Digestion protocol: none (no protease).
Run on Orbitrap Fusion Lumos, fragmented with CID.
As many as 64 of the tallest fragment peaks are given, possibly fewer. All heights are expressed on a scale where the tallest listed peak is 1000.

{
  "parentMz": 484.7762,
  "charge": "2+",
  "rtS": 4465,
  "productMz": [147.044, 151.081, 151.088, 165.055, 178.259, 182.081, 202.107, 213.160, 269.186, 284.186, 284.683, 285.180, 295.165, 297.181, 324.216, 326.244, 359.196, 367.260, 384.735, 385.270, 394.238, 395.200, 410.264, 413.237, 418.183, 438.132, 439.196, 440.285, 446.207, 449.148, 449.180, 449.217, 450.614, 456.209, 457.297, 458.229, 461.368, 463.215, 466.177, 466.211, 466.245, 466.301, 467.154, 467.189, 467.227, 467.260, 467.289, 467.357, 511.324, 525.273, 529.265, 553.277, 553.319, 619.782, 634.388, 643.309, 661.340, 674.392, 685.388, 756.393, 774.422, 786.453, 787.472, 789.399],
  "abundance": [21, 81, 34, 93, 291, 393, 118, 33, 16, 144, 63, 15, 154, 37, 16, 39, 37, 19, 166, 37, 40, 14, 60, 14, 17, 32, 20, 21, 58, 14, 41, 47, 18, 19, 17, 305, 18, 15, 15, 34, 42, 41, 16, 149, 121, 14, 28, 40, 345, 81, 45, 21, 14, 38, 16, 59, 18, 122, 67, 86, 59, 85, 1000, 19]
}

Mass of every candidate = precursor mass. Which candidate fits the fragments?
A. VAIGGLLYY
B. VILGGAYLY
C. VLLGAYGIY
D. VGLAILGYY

B; VILGGAYLY. The b and y ion matches total 4 for A, 12 for B, 8 for C and 2 for D.

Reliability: confident
Assignments:
m/z 182.08: y1+
m/z 295.17: y2+
m/z 458.23: y3+
m/z 529.27: y4+
m/z 643.31: y6+
m/z 756.39: y7+
m/z 213.16: b2+
m/z 326.24: b3+
m/z 440.29: b5+
m/z 511.32: b6+
m/z 674.39: b7+
m/z 787.47: b8+